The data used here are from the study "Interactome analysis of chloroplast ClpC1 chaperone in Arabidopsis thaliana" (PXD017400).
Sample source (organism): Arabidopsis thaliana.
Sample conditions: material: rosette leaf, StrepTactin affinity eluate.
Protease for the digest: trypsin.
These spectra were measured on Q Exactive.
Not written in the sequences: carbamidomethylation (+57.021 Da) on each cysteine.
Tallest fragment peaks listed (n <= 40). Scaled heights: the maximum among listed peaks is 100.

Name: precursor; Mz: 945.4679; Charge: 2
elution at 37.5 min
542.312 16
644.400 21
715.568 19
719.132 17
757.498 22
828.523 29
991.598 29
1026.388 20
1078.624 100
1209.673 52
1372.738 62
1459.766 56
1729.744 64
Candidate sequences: {"EATESYMSYALSVLLGR": "99%"}
Mass error: -1.5 ppm
Intensity explained: 69%
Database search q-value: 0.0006
Neutral mass: 1888.921 Da
Fragment ions: 757.498: y7+ | 828.523: y8+ +A | 991.598: y9+ +Y | 1078.624: y10+ +S | 1209.673: y11+ +M | 1372.738: y12+ +Y | 1459.766: y13+ +S